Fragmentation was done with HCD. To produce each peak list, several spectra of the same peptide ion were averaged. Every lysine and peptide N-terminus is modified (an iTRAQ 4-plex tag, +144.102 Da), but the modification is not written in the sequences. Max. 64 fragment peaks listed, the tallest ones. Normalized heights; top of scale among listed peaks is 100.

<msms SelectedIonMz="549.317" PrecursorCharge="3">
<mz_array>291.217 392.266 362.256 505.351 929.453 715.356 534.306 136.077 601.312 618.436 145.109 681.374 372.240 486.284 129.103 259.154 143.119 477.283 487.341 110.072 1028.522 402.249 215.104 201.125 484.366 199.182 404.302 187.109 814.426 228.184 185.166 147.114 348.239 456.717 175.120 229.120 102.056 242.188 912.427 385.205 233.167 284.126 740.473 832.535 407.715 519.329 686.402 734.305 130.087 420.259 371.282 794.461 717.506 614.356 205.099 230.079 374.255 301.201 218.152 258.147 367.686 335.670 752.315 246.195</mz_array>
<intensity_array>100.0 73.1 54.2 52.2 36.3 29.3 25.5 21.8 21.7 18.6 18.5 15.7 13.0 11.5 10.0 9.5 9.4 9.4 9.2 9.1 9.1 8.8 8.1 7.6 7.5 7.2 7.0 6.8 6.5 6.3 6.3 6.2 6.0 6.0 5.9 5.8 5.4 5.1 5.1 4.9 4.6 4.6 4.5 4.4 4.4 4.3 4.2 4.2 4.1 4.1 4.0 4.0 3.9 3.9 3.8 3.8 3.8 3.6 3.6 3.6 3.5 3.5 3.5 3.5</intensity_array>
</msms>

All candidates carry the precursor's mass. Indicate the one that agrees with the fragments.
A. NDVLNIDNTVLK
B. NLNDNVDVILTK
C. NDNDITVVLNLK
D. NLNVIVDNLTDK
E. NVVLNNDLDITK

It's B: NLNDNVDVILTK. b and y ions that find a matching peak: 3 for A, 14 for B, 3 for C, 4 for D and 4 for E.

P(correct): 0.99
Fragment annotation:
mz,ion
291.217,y1
392.266,y2
505.351,y3
618.436,y4
717.506,y5
832.535,y6
259.154,b1
372.240,b2
486.284,b3
601.312,b4
715.356,b5
814.426,b6
929.453,b7
1028.522,b8
374.255,y2-H2O
487.341,y3-H2O
912.427,b7-NH3
187.109,int VD-CO
215.104,int VD
230.079,int ND
145.109,intact tag